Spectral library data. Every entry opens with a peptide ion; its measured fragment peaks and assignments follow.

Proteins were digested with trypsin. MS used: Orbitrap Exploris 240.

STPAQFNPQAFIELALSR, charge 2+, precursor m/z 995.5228
169.097/108, 169.133/55, 175.119/105 = y1,
180.039/54, 183.149/66, 203.084/466,
211.144/82, 222.195/52, 226.119/61,
227.807/87, 227.823/845, 237.174/57,
278.154/56, 297.156/310 = internal PAQ, 389.187/71,
462.129/54, 541.235/64, 558.266/124 = internal PAQFN,
559.357/102 = y5, 574.298/77, 578.370/64,
601.054/60, 669.291/68, 688.398/120 = y6,
705.339/92, 706.331/64, 765.322/62,
806.054/76, 846.191/65, 884.531/121,
901.484/83 = y16^2, 901.992/152 = y16^2 isotope, 948.545/83 = y8,
955.612/74, 975.470/120, 983.605/224,
990.469/174, 1019.584/113 = y9, 1088.549/91,
1122.506/67, 1199.202/78, 1201.666/59,
1244.700/999 = y11, 1269.181/69, 1323.026/63,
1331.656/60, 1358.737/302 = y12, 1424.420/65,
1460.700/61, 1505.805/250 = y13, 1506.833/182,
1633.892/77 = y14
Estimated probability: 99%

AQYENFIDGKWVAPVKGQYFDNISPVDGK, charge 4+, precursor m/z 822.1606
159.092/180 = immonium W, 166.050/208, 169.134/116 = internal PV-CO,
172.108/66 = a2, 183.076/651 = b2-NH3, 186.124/88 = y2-H2O,
197.129/75 = internal PV, 200.103/999 = b2, 203.085/93,
204.134/374 = y2, 227.811/76, 227.827/99,
234.123/89 = internal NF-CO, 262.119/106 = internal NF, 265.118/116 = internal YE-CO,
283.141/78, 293.113/178 = internal YE, 301.151/117 = y3-H2O,
302.135/122 = y3-NH3, 319.161/400 = y3, 325.223/83 = internal PVK,
363.167/113 = b3, 391.162/78 = internal ENF, 399.189/66 = internal SPVD,
407.157/207 = internal YEN, 497.273/77 = y5-H2O, 515.282/679 = y5,
526.229/129, 554.225/148 = internal YENF, 586.299/64,
602.317/566 = y6, 614.362/131, 657.336/156,
665.258/75, 715.387/126, 761.396/65,
770.418/70, 784.392/141 = y14^2, 814.440/62,
829.445/147 = y8, 873.942/73 = y16-NH3^2, 874.480/132,
882.450/292 = y16^2, 917.970/255 = y17^2, 932.146/62 = y25^3,
935.466/66, 944.468/193 = y9, 967.507/101 = y18^2,
975.493/126, 1029.516/158 = y27^3, 1060.545/145 = y19^2,
1091.534/190 = y10, 1101.617/75, 1105.562/68,
1153.098/104 = y21^2, 1162.597/74, 1210.611/156 = y22^2,
1229.683/92, 1233.625/71, 1254.604/160 = y11,
1267.164/95 = y23^2, 1323.645/111, 1439.683/251 = y13,
1763.909/64 = y16
Estimated probability: 99%